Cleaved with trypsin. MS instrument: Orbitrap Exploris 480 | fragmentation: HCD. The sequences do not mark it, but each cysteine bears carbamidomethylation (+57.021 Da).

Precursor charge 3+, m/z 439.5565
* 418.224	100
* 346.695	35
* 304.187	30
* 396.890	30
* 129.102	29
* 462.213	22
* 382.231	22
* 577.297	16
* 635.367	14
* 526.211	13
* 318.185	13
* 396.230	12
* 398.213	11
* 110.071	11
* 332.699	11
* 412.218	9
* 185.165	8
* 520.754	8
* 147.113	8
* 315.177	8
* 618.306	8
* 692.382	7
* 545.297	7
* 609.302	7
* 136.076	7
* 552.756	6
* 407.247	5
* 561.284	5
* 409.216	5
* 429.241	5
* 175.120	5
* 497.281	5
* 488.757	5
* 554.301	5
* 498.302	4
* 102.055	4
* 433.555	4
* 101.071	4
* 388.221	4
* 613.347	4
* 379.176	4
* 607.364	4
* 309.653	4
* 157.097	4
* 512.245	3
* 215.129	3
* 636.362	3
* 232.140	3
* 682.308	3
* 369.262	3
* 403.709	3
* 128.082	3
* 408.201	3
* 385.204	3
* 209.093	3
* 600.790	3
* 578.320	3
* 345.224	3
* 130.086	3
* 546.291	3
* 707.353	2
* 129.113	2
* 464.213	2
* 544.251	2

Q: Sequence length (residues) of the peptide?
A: A total of 11 residues.

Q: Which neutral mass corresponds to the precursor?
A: Take the m/z, subtract 1.00728, multiply what remains by 3, and you get 1315.648 Da.

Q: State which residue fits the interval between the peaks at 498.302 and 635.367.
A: For a gap of 137.065, the match is histidine (H), with residue mass 137.059.

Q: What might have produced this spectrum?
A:
1) VLREHGVM(ox)M(ox)GR, very high

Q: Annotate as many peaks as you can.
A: precursor-CH4SO+++ (418.224); b6++ (346.695); y4-CH4SO (462.213); y10-CH4SO++ (577.297); b5 (635.367); y4 (526.211); b5++ (318.185); b7++ (396.230); imm. H (110.071); a2 (185.165); y9-CH4SO++ (520.754); y3-CH4SO (315.177); y6-CH4SO (618.306); b6 (692.382); y10++ (609.302); y9++ (552.756); y5-CH4SO (561.284); y1 (175.120); b4 (498.302); imm. E (102.055); precursor-H2O+++ (433.555); y3 (379.176); a5 (607.364); y2 (232.140); y6 (682.308); b3 (369.262); y10-NH3++ (600.790); imm. R (129.113); y9-NH3++ (544.251)

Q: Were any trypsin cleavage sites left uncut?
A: Missed after R3; count 1.

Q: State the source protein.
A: Carbamoyl phosphate synthase small chain (carA, A0AAQ0LQL0, Bacteroides intestinalis), residues 129 to 139.